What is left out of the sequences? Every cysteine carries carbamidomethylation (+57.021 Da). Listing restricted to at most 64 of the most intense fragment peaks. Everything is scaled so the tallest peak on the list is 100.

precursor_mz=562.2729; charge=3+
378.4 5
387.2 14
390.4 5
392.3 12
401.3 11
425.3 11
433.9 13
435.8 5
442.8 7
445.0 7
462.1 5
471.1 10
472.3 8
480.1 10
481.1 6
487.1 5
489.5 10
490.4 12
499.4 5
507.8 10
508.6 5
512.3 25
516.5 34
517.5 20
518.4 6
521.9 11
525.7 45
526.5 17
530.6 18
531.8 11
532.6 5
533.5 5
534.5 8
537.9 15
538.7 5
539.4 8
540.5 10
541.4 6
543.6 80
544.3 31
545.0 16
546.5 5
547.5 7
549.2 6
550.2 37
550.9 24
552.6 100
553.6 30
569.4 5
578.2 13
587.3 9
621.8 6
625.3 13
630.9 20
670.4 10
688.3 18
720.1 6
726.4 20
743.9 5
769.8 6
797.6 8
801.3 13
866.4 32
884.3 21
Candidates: {"NNKDDTISATISYDK": 0.99}
Chemical formula: C70H113N19O29
Precursor mass error: +1.0 ppm
Cleavages seen: 8 of 14
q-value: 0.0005
Protein match: Probable 1,3-beta-glucanosyltransferase GAS3 (GAS3, Q03655)
Residues the ladder does not order: N1-D5, S8-A9, Y13-D14
Annotation:
378.4 5 ?
387.2 14 ?
390.4 5 ?
392.3 12 ?
401.3 11 b7^2
425.3 11 y3
433.9 13 ?
435.8 5 ?
442.8 7 y8^2
445.0 7 ?
462.1 5 ?
471.1 10 ?
472.3 8 ?
480.1 10 b9^2
481.1 6 ?
487.1 5 ?
489.5 10 ?
490.4 12 ?
499.4 5 y9^2
507.8 10 ?
508.6 5 ?
512.3 25 y4
516.5 34 ?
517.5 20 ?
518.4 6 ?
521.9 11 b10-H2O^2
525.7 45 ?
526.5 17 ?
530.6 18 ?
531.8 11 ?
532.6 5 ?
533.5 5 ?
534.5 8 ?
537.9 15 ?
538.7 5 ?
539.4 8 ?
540.5 10 ?
541.4 6 ?
543.6 80 ?
544.3 31 ?
545.0 16 ?
546.5 5 ?
547.5 7 ?
549.2 6 ?
550.2 37 y10^2
550.9 24 ?
552.6 100 ?
553.6 30 ?
569.4 5 ?
578.2 13 ?
587.3 9 b5 or b11^2
621.8 6 ?
625.3 13 y5
630.9 20 b12^2
670.4 10 ?
688.3 18 b6
720.1 6 ?
726.4 20 y6
743.9 5 ?
769.8 6 b14^2
797.6 8 ?
801.3 13 b7
866.4 32 ?
884.3 21 y8

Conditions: The specimen is from Saccharomyces cerevisiae. Sample details: run type: fraction series; material: daughter cells; time: one synchronized cell cycle from virgin G1 cells; fraction: 4. Proteins were digested with trypsin. Instrument used: LTQ Orbitrap. The fragment scans are low resolution (about ±0.5 m/z).